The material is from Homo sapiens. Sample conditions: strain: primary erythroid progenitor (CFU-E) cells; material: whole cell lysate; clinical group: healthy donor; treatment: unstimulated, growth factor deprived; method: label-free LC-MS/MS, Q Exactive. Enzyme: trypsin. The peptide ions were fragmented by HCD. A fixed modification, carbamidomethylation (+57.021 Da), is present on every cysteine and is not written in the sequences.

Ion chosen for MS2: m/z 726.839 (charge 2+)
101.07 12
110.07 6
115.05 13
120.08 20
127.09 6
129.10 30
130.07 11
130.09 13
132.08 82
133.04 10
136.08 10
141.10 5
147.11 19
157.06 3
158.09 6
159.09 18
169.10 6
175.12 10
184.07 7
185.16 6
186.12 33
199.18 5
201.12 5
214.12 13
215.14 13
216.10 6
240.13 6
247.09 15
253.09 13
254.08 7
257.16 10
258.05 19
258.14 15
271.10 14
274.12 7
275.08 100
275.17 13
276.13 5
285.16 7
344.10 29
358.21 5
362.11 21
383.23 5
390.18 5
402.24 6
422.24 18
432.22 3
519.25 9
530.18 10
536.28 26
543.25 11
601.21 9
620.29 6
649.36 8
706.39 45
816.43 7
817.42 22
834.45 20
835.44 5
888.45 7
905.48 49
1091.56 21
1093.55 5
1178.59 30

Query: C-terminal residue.
Lysine (K).

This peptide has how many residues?
Its length is 12 residues.

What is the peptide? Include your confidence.
NCSWAQGLNFQK (near certain, 99%)

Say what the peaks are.
275.08 [b_2]; 905.48 [y_8]; 706.39 [y_6]; 1178.59 [y_10]; 129.10 [y_1-18]; 344.10 [b_3-18]; 536.28 [y_4]; 817.42 [y_7-17]; 1091.56 [y_9]; 362.11 [b_3]; 834.45 [y_7]; 120.08 [imm. F]; 258.05 [b_2-17]; 147.11 [y_1]; 159.09 [imm. W]; 422.24 [y_3]; 247.09 [a_2]; 258.14 [y_2-17]; 130.09 [y_1-17]; 275.17 [y_2]; 101.07 [imm. Q]; 133.04 [imm. C(cam)]; 530.18 [b_4-18]; 257.16 [y_2-18]; 519.25 [y_4-17]; 601.21 [b_5-18]; 274.12 [int. SW]; 285.16 [int. GLN]; 390.18 [int. NFQ]; 276.13 [int. FQ]; 432.22 [int. GLNF]

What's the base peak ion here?
The m/z 275.08 peak is b_2, meaning the first 2 residues (NC), charge 1+.